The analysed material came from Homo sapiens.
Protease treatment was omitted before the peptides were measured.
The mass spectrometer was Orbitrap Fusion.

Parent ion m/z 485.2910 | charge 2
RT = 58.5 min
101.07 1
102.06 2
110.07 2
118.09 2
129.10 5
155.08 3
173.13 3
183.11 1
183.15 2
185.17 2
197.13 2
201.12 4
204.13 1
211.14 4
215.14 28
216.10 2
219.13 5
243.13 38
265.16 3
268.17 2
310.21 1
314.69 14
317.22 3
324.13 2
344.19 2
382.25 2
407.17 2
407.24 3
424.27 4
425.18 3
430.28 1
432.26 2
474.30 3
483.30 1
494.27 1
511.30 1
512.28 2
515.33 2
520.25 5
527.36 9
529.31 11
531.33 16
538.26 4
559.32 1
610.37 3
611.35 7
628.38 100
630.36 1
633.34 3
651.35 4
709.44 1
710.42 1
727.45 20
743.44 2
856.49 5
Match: LEVPGLRSV
P(correct): 0.99
Mods: none; Elemental formula: C43H76N12O13; Monoisotopic mass: 968.5655 Da; Precursor error: +2.0 ppm; Matched intensity: 72%; Bond coverage: 6 of 8; Taxon: Homo sapiens; Precursor neutral mass: 968.567 Da; Order not shown by the fragments: L6-S8
Fragment annotation: 628.38 y6, 243.13 b2, 215.14 a2, 727.45 y7, 531.33 y5, 314.69 y6++, 611.35 y6-NH3, 856.49 y8, 424.27 PGLR internal, 610.37 y6-H2O, 474.30 y4, 155.08 PG internal, 118.09 y1, 102.06 immonium E, 197.13 VP internal, 268.17 PGL internal, 344.19 y3-NH3, 710.42 y7-NH3, 511.30 PGLRS internal, 709.44 y7-H2O